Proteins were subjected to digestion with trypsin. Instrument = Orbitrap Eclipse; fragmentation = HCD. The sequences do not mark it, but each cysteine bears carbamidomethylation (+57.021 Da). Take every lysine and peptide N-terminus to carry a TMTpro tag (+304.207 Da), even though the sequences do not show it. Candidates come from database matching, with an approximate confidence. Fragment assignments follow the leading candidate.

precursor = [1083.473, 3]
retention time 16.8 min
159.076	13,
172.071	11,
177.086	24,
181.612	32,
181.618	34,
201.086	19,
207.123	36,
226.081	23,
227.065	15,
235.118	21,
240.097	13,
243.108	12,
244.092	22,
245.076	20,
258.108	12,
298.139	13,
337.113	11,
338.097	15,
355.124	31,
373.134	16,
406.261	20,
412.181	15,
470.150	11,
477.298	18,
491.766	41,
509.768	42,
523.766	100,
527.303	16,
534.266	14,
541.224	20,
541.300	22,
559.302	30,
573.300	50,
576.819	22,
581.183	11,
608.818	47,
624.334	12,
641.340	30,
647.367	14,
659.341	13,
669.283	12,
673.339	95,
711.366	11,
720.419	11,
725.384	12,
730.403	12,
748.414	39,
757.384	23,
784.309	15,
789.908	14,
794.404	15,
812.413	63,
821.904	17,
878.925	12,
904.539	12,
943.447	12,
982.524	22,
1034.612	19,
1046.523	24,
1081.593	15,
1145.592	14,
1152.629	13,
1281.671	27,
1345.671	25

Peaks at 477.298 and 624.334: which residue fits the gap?
Gap: 147.036 | Match: methionine (M) with oxidation | Residue mass: 147.035

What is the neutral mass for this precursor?
3247.397 Da [(m/z − 1.00728) × 3].

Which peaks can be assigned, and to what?
177.09 (y2), 406.26 (b1), 477.30 (b2), 624.33 (b3), 711.37 (b4), 812.41 (b5), 1046.52 (b7), 523.77 (b7^2), 1145.59 (b8), 573.30 (b8^2), 608.82 (b9^2), 1345.67 (b10), 673.34 (b10^2), 757.38 (b12^2), 821.90 (b13^2), 878.93 (b14^2), 943.45 (b15^2), 159.08 (y2-18), 647.37 (b4-64), 748.41 (b5-64), 794.40 (b5-18), 982.52 (b7-64), 1081.59 (b8-64), 1152.63 (b9-64), 1281.67 (b10-64), 172.07 (int NG), 201.09 (int AE), 207.12 (int PH-28), 226.08 (int EN-18), 227.07 (int DE-18), 235.12 (int PH), 240.10 (int EQ-18), 243.11 (int NGA), 244.09 (int EN), 245.08 (int DE), 258.11 (int EQ), 298.14 (int AEP), 355.12 (int ENE-18), 373.13 (int ENE), 412.18 (int PAEN), 534.27 (int PHVAE), 541.22 (int PAENE), 669.28 (int PAENEQ)

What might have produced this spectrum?
TAM(+15.99)STPHVAEPAENEQDEQDENGAEASA - 0.99

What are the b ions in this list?
b1, b2, b3, b4, b5, b7, b8, b9, b10, b12, b13, b14 and b15.

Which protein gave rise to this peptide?
Moesin (MSN, P26038), residues 465 to 492.

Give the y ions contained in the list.
y2.

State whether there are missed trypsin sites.
There are none.